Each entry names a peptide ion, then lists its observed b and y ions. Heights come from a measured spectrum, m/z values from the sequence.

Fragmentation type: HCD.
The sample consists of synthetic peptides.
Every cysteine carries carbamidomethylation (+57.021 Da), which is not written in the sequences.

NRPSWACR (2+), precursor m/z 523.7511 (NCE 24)
#1 MZ 175.119 INT 253 "y1"
#2 MZ 271.151 INT 429 "b2"
#3 MZ 388.679 INT 155 "y6++"
#4 MZ 455.236 INT 34 "b4"
#5 MZ 592.266 INT 55 "y4"
#6 MZ 641.315 INT 95 "b5"
#7 MZ 712.353 INT 171 "b6"
#8 MZ 776.351 INT 999 "y6"
#9 MZ 872.383 INT 194 "b7"

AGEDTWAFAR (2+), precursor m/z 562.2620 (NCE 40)
#1 MZ 129.066 INT 355 "b2"
#2 MZ 175.119 INT 999 "y1"
#3 MZ 246.156 INT 217 "y2"
#4 MZ 258.108 INT 59 "b3"
#5 MZ 376.198 INT 148 "y6++"
#6 MZ 393.224 INT 298 "y3"
#7 MZ 464.262 INT 696 "y4"
#8 MZ 650.341 INT 442 "y5"
#9 MZ 751.389 INT 406 "y6"
#10 MZ 866.416 INT 405 "y7"
#11 MZ 1052.480 INT 104 "y9"

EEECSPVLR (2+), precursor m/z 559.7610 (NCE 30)
#1 MZ 175.119 INT 296 "y1"
#2 MZ 242.666 INT 26 "y4++"
#3 MZ 259.092 INT 177 "b2"
#4 MZ 288.203 INT 161 "y2"
#5 MZ 366.197 INT 69 "y6++"
#6 MZ 387.271 INT 67 "y3"
#7 MZ 484.324 INT 999 "y4"
#8 MZ 571.356 INT 854 "y5"
#9 MZ 731.387 INT 618 "y6"
#10 MZ 860.429 INT 569 "y7"

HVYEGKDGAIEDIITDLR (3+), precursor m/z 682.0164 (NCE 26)
#1 MZ 175.119 INT 41 "y1"
#2 MZ 237.135 INT 613 "b2"
#3 MZ 288.203 INT 899 "y2"
#4 MZ 357.682 INT 8 "b6++"
#5 MZ 400.198 INT 62 "b3"
#6 MZ 403.230 INT 31 "y3"
#7 MZ 415.196 INT 61 "b7++"
#8 MZ 443.706 INT 16 "b8++"
#9 MZ 479.225 INT 115 "b9++"
#10 MZ 504.278 INT 172 "y4"
#11 MZ 529.241 INT 73 "b4"
#12 MZ 535.767 INT 153 "b10++"
#13 MZ 600.288 INT 142 "b11++"
#14 MZ 617.362 INT 326 "y5"
#15 MZ 657.802 INT 321 "b12++"
#16 MZ 714.344 INT 295 "b13++"
#17 MZ 714.357 INT 295 "b6"
#18 MZ 730.446 INT 167 "y6"
#19 MZ 758.404 INT 143 "y14++"
#20 MZ 770.886 INT 93 "b14++"
#21 MZ 821.410 INT 17 "b15++"
#22 MZ 822.926 INT 79 "y15++"
#23 MZ 829.384 INT 39 "b7"
#24 MZ 845.473 INT 306 "y7"
#25 MZ 878.923 INT 530 "b16++"
#26 MZ 904.457 INT 999 "y16++"
#27 MZ 953.991 INT 254 "y17++"
#28 MZ 957.442 INT 52 "b9"
#29 MZ 974.515 INT 429 "y8"
#30 MZ 1070.526 INT 28 "b10"
#31 MZ 1087.599 INT 112 "y9"
#32 MZ 1158.636 INT 17 "y10"
#33 MZ 1199.569 INT 12 "b11"
#34 MZ 1215.658 INT 44 "y11"
#35 MZ 1330.685 INT 57 "y12"

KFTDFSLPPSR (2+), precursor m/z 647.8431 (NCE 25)
#1 MZ 175.119 INT 103 "y1"
#2 MZ 276.171 INT 240 "b2"
#3 MZ 359.204 INT 97 "y3"
#4 MZ 377.218 INT 60 "b3"
#5 MZ 456.257 INT 999 "y4"
#6 MZ 492.245 INT 289 "b4"
#7 MZ 569.341 INT 135 "y5"
#8 MZ 583.796 INT 63 "y10++"
#9 MZ 656.373 INT 357 "y6"
#10 MZ 726.346 INT 59 "b6"
#11 MZ 803.441 INT 345 "y7"
#12 MZ 839.430 INT 373 "b7"
#13 MZ 918.468 INT 183 "y8"
#14 MZ 1019.516 INT 585 "y9"
#15 MZ 1166.584 INT 433 "y10"

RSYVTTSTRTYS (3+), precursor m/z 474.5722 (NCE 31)
#1 MZ 106.050 INT 175 "y1"
#2 MZ 244.140 INT 57 "b2"
#3 MZ 269.113 INT 22 "y2"
#4 MZ 304.164 INT 83 "b5++"
#5 MZ 357.674 INT 10 "y6++"
#6 MZ 370.161 INT 9 "y3"
#7 MZ 407.204 INT 999 "b3"
#8 MZ 408.198 INT 175 "y7++"
#9 MZ 506.272 INT 867 "b4"
#10 MZ 526.262 INT 102 "y4"
#11 MZ 526.778 INT 117 "b9++"
#12 MZ 577.302 INT 109 "b10++"
#13 MZ 589.788 INT 59 "y10++"
#14 MZ 607.320 INT 244 "b5"
#15 MZ 627.310 INT 430 "y5"
#16 MZ 658.833 INT 89 "b11++"
#17 MZ 708.367 INT 70 "b6"
#18 MZ 714.342 INT 895 "y6"
#19 MZ 815.389 INT 571 "y7"
#20 MZ 916.437 INT 157 "y8"

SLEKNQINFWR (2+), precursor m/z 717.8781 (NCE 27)
#1 MZ 175.119 INT 255 "y1"
#2 MZ 201.123 INT 271 "b2"
#3 MZ 330.166 INT 185 "b3"
#4 MZ 361.198 INT 171 "y2"
#5 MZ 458.261 INT 43 "b4"
#6 MZ 508.267 INT 155 "y3"
#7 MZ 553.299 INT 594 "y8++"
#8 MZ 572.304 INT 203 "b5"
#9 MZ 617.820 INT 534 "y9++"
#10 MZ 622.310 INT 416 "y4"
#11 MZ 674.362 INT 118 "y10++"
#12 MZ 700.362 INT 202 "b6"
#13 MZ 735.394 INT 383 "y5"
#14 MZ 813.446 INT 120 "b7"
#15 MZ 863.452 INT 424 "y6"
#16 MZ 927.489 INT 38 "b8"
#17 MZ 977.495 INT 999 "y7"
#18 MZ 1074.558 INT 41 "b9"
#19 MZ 1105.590 INT 176 "y8"
#20 MZ 1234.633 INT 181 "y9"

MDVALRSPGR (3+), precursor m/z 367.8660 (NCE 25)
#1 MZ 165.100 INT 2 "y3++"
#2 MZ 175.119 INT 46 "y1"
#3 MZ 232.140 INT 20 "y2"
#4 MZ 247.075 INT 63 "b2"
#5 MZ 286.667 INT 3 "y5++"
#6 MZ 329.193 INT 36 "y3"
#7 MZ 343.209 INT 32 "y6++"
#8 MZ 346.143 INT 5 "b3"
#9 MZ 378.727 INT 173 "y7++"
#10 MZ 416.225 INT 21 "y4"
#11 MZ 428.262 INT 501 "y8++"
#12 MZ 485.775 INT 999 "y9++"

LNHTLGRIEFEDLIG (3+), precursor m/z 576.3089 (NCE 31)
#1 MZ 189.123 INT 105 "y2"
#2 MZ 228.134 INT 13 "b2"
#3 MZ 365.193 INT 49 "b3"
#4 MZ 396.727 INT 7 "b7++"
#5 MZ 466.241 INT 25 "b4"
#6 MZ 517.791 INT 38 "b9++"
#7 MZ 579.325 INT 17 "b5"
#8 MZ 591.325 INT 59 "b10++"
#9 MZ 655.846 INT 73 "b11++"
#10 MZ 713.360 INT 999 "b12++"
#11 MZ 769.902 INT 186 "b13++"
#12 MZ 792.448 INT 9 "b7"
#13 MZ 905.532 INT 7 "b8"
#14 MZ 1034.574 INT 17 "b9"
#15 MZ 1425.712 INT 47 "b12"

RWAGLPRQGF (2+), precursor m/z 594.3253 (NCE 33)
#1 MZ 166.086 INT 585 "y1"
#2 MZ 223.108 INT 163 "y2"
#3 MZ 351.166 INT 86 "y3"
#4 MZ 414.225 INT 49 "b3"
#5 MZ 419.246 INT 427 "b7++"
#6 MZ 471.246 INT 71 "b4"
#7 MZ 483.275 INT 89 "b8++"
#8 MZ 511.786 INT 97 "b9++"
#9 MZ 584.330 INT 999 "b5"
#10 MZ 604.320 INT 197 "y5"
#11 MZ 681.383 INT 36 "b6"
#12 MZ 774.426 INT 193 "y7"
#13 MZ 837.484 INT 39 "b7"
#14 MZ 845.463 INT 448 "y8"
#15 MZ 1031.542 INT 582 "y9"

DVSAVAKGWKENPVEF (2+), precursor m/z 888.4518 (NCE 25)
#1 MZ 166.086 INT 14 "y1"
#2 MZ 215.103 INT 146 "b2"
#3 MZ 295.129 INT 53 "y2"
#4 MZ 302.135 INT 117 "b3"
#5 MZ 373.172 INT 440 "b4"
#6 MZ 394.197 INT 18 "y3"
#7 MZ 472.240 INT 471 "b5"
#8 MZ 491.250 INT 460 "y4"
#9 MZ 543.277 INT 284 "b6"
#10 MZ 605.293 INT 117 "y5"
#11 MZ 617.317 INT 27 "y10++"
#12 MZ 643.330 INT 97 "b12++"
#13 MZ 652.835 INT 68 "y11++"
#14 MZ 671.372 INT 70 "b7"
#15 MZ 691.857 INT 95 "b13++"
#16 MZ 702.370 INT 91 "y12++"
#17 MZ 728.394 INT 122 "b8"
#18 MZ 734.336 INT 48 "y6"
#19 MZ 737.888 INT 68 "y13++"
#20 MZ 741.391 INT 598 "b14++"
#21 MZ 781.404 INT 260 "y14++"
#22 MZ 805.912 INT 999 "b15++"
#23 MZ 830.938 INT 163 "y15++"
#24 MZ 862.430 INT 152 "y7"
#25 MZ 914.473 INT 289 "b9"
#26 MZ 1042.568 INT 84 "b10"
#27 MZ 1048.510 INT 80 "y8"
#28 MZ 1105.531 INT 480 "y9"
#29 MZ 1171.611 INT 62 "b11"
#30 MZ 1233.626 INT 172 "y10"
#31 MZ 1285.654 INT 271 "b12"
#32 MZ 1304.663 INT 251 "y11"
#33 MZ 1403.732 INT 45 "y12"